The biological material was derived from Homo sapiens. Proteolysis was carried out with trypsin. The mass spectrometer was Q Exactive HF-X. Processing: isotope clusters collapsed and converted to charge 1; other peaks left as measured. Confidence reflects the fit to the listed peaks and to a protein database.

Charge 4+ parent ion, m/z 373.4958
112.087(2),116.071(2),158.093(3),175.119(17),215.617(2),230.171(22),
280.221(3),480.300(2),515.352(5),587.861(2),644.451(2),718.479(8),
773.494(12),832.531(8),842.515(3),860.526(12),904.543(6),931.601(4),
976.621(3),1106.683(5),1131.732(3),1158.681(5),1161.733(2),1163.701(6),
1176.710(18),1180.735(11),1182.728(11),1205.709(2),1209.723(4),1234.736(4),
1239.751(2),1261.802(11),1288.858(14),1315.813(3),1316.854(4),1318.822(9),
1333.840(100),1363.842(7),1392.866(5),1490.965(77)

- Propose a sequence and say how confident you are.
  (+229.16)-K(+229.16)GESVK(+229.16)R (confident)

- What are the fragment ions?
  175.119 -> y1 +R | 718.479 -> y4 +SVK(+229.16) | 904.543 -> y6 +GE | 644.451 -> b2 +(+229.16)-K(+229.16)G | 773.494 -> b3 +E | 860.526 -> b4 +S | 480.300 -> b5^2+ +V | 1316.854 -> b6 +K(+229.16) | 158.093 -> y1-NH3 | 515.352 -> y2-NH3 | 842.515 -> b4-H2O | 832.531 -> a4 | 1288.858 -> a6 | 1490.965 -> precursor | 112.087 -> R-NH3 immonium | 230.171 -> cleaved tag

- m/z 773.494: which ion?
  m/z 773.494: b3, the first 3 residues (KGE), charge 1+.

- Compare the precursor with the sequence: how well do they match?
  Theoretical m/z 373.4960; mass error -0.5 ppm.